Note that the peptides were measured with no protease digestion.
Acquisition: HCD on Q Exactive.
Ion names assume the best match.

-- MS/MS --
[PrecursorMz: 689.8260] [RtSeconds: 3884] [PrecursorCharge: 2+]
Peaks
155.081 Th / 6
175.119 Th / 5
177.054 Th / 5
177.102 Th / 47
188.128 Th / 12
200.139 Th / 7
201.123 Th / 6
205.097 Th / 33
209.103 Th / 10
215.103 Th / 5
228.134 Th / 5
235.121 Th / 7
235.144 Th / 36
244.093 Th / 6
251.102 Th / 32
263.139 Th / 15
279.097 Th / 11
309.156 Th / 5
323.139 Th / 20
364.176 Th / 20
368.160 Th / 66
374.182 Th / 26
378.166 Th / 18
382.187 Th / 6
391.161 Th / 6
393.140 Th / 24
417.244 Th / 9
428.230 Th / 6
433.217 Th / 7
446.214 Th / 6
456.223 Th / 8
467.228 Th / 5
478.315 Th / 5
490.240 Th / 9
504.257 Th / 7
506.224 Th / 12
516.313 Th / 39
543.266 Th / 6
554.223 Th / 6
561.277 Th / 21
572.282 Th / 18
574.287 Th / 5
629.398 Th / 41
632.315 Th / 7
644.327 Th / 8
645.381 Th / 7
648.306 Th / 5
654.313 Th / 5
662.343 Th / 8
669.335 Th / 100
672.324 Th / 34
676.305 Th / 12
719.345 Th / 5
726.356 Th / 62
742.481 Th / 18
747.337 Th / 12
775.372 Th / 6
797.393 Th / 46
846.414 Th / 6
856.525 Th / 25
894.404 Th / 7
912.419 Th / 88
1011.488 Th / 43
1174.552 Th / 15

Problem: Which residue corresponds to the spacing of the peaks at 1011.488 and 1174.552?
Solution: Difference 163.064, in line with tyrosine (Y) (residue mass 163.063).

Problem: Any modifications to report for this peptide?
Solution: No, nothing to report.

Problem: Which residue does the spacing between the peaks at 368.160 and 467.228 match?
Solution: The gap amounts to 99.068; the matching residue is valine (V) at residue mass 99.068.

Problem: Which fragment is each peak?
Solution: [(374.182, "y3 +HAF"), (572.282, "y5 +PT"), (669.335, "y6 +P"), (726.356, "y7 +G"), (797.393, "y8 +A"), (912.419, "y9 +D"), (1011.488, "y10 +V"), (1174.552, "y11 +Y"), (205.097, "b2 +GF"), (368.160, "b3 +Y"), (467.228, "b4 +V"), (894.404, "y9-18"), (177.102, "a2"), (155.081, "GP internal"), (209.103, "HA internal"), (215.103, "VD internal"), (235.144, "YV-28 internal"), (244.093, "DAG internal"), (263.139, "YV internal"), (378.166, "YVD internal"), (433.217, "PPTH internal"), (504.257, "PPTHA internal")]

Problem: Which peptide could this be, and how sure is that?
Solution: GFYVDAGPPTHAF
Posterior probability: 99%
Other contenders: none in contention

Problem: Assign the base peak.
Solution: Ion y6 is the peak at m/z 669.335: the last 6 residues (PPTHAF), charge 1+.